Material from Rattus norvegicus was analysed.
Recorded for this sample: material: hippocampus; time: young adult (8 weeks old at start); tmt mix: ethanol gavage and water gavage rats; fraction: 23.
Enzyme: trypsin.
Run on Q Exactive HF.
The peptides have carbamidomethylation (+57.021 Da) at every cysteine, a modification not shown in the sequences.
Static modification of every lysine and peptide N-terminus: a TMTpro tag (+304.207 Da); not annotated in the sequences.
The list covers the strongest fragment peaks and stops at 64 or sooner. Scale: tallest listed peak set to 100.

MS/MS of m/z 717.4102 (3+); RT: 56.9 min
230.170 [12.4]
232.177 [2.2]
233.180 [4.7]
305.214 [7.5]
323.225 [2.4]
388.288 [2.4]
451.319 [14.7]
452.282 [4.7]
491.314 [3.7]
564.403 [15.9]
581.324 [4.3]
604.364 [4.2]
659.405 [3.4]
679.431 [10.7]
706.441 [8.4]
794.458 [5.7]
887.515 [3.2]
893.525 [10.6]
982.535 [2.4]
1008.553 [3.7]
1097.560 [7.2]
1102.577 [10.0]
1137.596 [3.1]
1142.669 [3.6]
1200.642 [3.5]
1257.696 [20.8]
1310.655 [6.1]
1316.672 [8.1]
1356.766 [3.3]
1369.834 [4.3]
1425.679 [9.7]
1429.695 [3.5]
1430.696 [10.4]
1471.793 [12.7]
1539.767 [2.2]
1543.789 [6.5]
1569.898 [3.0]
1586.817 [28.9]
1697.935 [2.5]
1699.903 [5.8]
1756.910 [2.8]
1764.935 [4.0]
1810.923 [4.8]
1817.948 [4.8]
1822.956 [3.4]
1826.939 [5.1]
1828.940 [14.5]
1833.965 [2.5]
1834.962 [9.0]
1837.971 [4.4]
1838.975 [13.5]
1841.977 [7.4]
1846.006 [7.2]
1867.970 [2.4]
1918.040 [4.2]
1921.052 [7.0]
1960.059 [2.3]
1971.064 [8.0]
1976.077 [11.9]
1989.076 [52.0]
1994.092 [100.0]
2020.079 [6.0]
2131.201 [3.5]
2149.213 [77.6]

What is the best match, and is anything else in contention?
FEKEDVDDIK (high, 99%)

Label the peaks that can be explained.
451.32 (y1) | 564.40 (y2) | 679.43 (y3) | 794.46 (y4) | 893.53 (y5) | 1008.55 (y6) | 1137.60 (y7) | 1569.90 (y8) | 452.28 (b1) | 581.32 (b2) | 1142.67 (b4) | 1257.70 (b5) | 1356.77 (b6) | 1471.79 (b7) | 1586.82 (b8) | 1699.90 (b9) | 305.21 (tag ion)

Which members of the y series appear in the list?
y1, y2, y3, y4, y5, y6, y7 and y8.

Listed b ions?
b1, b2, b4, b5, b6, b7, b8 and b9.

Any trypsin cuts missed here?
1 missed, following K3.